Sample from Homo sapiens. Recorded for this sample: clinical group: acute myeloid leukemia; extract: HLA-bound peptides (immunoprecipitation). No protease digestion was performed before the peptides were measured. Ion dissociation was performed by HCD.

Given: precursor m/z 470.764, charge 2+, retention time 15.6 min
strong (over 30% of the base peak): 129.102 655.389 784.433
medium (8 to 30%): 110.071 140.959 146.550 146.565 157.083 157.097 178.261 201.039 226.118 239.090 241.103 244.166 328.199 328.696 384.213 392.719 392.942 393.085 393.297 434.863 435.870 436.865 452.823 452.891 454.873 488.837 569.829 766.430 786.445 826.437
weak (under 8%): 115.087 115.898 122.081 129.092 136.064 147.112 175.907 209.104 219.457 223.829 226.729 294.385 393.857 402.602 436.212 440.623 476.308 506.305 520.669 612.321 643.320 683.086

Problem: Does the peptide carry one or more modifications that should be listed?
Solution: No, none.

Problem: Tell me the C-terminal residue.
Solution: Lysine, written K.

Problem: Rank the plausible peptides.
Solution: GVEGPRTPK (probable)

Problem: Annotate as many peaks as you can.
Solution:
  147.112 y1
  244.166 y2
  655.389 y6
  328.199 y6 2+
  784.433 y7
  392.719 y7 2+
  157.097 b2
  766.430 y7-H2O
  129.102 a2

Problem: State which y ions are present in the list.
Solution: y1, y2, y6 and y7.

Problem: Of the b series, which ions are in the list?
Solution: b2.

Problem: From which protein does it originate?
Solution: La-related protein 1 (LARP1, Q6PKG0), residues 370 to 378.